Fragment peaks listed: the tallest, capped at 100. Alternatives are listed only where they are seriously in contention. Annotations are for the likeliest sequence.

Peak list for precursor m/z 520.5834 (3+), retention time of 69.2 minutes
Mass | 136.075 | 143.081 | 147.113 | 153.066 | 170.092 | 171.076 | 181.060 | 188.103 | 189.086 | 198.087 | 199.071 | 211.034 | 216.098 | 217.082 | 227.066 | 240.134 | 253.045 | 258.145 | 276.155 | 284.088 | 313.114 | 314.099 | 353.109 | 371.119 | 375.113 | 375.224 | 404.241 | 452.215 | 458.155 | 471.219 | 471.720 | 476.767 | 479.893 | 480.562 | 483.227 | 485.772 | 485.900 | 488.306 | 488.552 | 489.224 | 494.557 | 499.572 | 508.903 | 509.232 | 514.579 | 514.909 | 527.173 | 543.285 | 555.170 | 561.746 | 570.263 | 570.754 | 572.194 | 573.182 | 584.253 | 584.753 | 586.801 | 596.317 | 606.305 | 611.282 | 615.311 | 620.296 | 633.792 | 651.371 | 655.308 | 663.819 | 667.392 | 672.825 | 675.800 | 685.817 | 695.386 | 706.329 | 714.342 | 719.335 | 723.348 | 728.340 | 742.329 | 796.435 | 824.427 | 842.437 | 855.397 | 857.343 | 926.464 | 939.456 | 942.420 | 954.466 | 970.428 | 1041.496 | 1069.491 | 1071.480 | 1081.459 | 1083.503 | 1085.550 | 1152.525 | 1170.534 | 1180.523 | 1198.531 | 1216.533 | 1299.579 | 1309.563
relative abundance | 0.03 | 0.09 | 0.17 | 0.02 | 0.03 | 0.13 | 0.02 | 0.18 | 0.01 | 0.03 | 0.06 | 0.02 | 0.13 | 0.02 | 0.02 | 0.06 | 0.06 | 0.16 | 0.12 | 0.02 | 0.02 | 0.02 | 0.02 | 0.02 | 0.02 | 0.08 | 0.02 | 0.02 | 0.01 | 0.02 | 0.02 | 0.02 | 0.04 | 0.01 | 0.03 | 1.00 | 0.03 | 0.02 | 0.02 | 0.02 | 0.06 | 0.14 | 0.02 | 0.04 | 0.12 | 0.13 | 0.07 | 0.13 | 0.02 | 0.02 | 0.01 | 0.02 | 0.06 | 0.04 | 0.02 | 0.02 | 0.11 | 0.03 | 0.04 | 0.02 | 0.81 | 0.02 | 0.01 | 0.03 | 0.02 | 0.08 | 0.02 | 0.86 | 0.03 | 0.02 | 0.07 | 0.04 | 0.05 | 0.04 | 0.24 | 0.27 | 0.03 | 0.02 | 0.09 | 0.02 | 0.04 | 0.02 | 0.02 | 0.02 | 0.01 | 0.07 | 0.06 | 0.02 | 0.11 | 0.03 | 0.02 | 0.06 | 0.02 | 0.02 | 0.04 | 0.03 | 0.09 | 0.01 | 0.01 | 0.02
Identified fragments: immonium Y at 136.08, y1 at 147.11, a2 at 188.10, int(TD-CO) at 189.09, b2-H2O at 198.09, b2-NH3 at 199.07, b2 at 216.10, int(TD) at 217.08, y2-H2O at 258.15, y2 at 276.16, b3-H2O at 313.11, b3-NH3 at 314.10, b4-NH3 at 371.12, int(DGSD) at 375.11, y3 at 375.22, y6++ at 404.24, b5-NH3 at 458.16, y7-H2O++ at 476.77, y7++ at 485.77, y4 at 488.31, parent-H2O+++ at 514.58, parent-NH3+++ at 514.91, y8++ at 543.29, b6-H2O at 572.19, b6-NH3 at 573.18, b10-H2O++ at 584.25, b10-NH3++ at 584.75, y9++ at 586.80, int(YRYL) at 596.32, y10-H2O++ at 606.31, y10++ at 615.31, b11-H2O++ at 633.79, y5 at 651.37, y11-H2O++ at 663.82, y11++ at 672.83, y12-H2O++ at 714.34, y12++ at 723.35
Sequences that fit:
1. NTDGSDYRYLVEK, 99%
Modifications: none; Elemental formula: C67H102N18O25; Error: +1.3 ppm; Protein: Argininosuccinate lyase (GPL26_29645, A0AA41FMU1); Precursor neutral mass: 1558.728 Da

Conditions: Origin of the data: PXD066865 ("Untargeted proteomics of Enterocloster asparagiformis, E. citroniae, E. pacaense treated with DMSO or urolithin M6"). Conditions of this sample: material: cell lysate; treatment: vehicle (DMSO); time: 4 h. Proteins were proteolysed with trypsin. Acquisition was done on Orbitrap Fusion.